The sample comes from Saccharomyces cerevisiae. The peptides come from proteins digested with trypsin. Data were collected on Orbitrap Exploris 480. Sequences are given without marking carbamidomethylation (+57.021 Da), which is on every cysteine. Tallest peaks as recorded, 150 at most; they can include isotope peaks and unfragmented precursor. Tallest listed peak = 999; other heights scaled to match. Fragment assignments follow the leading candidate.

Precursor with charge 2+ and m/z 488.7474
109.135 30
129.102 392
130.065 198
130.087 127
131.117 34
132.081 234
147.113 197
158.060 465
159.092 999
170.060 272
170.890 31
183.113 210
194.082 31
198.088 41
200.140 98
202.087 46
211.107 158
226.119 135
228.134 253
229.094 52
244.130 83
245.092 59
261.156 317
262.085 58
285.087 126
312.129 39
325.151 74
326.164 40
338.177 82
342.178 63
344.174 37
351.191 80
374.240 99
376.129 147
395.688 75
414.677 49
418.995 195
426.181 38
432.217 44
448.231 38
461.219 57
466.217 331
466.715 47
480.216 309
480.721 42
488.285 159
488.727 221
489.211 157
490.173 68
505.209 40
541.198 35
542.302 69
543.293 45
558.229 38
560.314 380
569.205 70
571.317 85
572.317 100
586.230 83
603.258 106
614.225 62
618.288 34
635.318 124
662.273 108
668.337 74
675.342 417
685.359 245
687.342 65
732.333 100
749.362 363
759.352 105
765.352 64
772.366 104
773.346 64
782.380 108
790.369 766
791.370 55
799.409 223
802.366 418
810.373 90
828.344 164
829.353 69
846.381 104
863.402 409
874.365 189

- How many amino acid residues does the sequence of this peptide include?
  The peptide has 8 residues.

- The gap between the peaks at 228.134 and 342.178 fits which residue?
  The distance between the peaks is 114.044, which fits the residue mass of asparagine (N), 114.043.

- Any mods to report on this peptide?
  Yes, the peptide has oxidation on M4.

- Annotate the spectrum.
  129.102  y1-H2O+
130.087  y1-NH3+
147.113  y1+
200.140  a2+
211.107  b2-NH3+
228.134  b2+
244.130  y2-NH3+
261.156  y2+
325.151  b3-NH3+
342.178  b3+
374.240  y3+
376.129  int. NNM(ox)
489.211  int. NM(ox)NI
490.173  int. NNM(ox)N
571.317  y5-CH4SO+
586.230  b5-NH3+
603.258  b5+
618.288  y5-NH3+
635.318  y5+
685.359  y6-CH4SO+
732.333  y6-NH3+
749.362  y6+
799.409  y7-CH4SO+
846.381  y7-NH3+
863.402  y7+

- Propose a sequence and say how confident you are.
  1. LNNM(ox)NINK [99%]

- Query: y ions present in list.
  y1, y2, y3, y5, y6 and y7.